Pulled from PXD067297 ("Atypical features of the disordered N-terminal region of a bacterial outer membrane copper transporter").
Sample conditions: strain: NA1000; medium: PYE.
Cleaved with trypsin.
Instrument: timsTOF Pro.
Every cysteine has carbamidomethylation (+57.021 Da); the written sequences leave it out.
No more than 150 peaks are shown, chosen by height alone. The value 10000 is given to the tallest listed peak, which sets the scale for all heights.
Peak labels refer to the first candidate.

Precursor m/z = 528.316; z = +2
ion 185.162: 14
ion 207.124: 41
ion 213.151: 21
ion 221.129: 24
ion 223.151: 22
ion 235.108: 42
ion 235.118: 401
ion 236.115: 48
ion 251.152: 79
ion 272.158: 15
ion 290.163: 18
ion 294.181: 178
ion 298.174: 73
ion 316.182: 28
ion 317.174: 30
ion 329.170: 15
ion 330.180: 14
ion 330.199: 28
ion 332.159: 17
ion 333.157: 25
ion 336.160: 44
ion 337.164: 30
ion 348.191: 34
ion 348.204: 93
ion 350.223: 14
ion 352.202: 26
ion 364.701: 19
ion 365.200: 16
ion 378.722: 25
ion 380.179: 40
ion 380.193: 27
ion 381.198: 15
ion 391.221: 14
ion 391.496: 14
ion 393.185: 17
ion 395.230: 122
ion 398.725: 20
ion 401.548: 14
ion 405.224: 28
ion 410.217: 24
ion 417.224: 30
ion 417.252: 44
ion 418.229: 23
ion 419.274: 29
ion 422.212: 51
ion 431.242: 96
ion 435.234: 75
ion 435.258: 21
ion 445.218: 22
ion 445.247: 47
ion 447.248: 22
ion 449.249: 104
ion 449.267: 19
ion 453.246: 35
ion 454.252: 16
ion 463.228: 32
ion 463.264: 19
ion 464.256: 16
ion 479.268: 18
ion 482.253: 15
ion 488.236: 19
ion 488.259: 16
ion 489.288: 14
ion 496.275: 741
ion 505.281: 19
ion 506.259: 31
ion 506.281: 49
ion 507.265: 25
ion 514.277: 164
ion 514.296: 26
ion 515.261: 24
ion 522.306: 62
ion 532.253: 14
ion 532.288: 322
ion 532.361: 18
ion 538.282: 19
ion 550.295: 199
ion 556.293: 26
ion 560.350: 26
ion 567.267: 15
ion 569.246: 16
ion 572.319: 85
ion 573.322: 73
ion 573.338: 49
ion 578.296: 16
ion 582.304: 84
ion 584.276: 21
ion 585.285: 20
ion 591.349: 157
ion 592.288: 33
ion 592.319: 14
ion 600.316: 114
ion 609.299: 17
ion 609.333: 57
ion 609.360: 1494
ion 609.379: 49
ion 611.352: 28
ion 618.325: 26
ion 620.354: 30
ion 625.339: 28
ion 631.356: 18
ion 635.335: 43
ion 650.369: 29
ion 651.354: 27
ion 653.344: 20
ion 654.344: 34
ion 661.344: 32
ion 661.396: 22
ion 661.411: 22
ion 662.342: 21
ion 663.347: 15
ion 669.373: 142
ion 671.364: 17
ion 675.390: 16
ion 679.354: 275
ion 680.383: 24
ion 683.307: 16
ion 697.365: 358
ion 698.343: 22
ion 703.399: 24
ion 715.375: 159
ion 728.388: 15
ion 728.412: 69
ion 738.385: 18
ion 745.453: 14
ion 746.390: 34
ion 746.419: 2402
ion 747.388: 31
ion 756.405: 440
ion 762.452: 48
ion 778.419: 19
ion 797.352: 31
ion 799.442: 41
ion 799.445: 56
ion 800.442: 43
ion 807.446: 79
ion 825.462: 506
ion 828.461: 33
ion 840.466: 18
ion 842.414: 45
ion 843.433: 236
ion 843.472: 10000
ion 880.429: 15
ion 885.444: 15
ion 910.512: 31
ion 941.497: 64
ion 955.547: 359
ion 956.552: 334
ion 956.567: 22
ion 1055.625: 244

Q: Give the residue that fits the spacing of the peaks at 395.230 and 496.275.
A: Taking the difference yields 101.045, in agreement with threonine (T), residue mass 101.048.

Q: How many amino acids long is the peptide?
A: The peptide has 9 residues.

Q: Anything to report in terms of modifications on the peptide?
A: Negative.

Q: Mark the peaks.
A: 294.18 -> y_2; 395.23 -> y_3; 496.28 -> y_4; 609.36 -> y_5; 746.42 -> y_6; 843.47 -> y_7; 560.35 -> b_5; 661.40 -> b_6; 762.45 -> b_7; 591.35 -> y_5-H2O; 728.41 -> y_6-H2O; 825.46 -> y_7-H2O; 185.16 -> a_2; 532.36 -> a_5; 1055.63 -> prec; 207.12 -> internal PH-CO; 235.12 -> internal PH; 251.15 -> internal HL; 348.20 -> internal IPH; 449.25 -> internal PHLT; 453.25 -> internal HLTT; 550.30 -> internal PHLTT; 697.37 -> internal PHLTTF; 454.25 -> internal HLTT iso1

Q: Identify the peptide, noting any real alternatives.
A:
1. VIPHLTTFK (99%)

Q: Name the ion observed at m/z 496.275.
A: The m/z 496.275 peak is y_4, meaning the last 4 residues (TTFK), charge 1+.

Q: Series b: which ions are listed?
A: b5, b6 and b7.

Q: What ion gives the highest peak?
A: The peak at m/z 843.472 is y_7: the last 7 residues (PHLTTFK), charge 1+.

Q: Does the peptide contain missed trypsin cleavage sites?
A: It has none.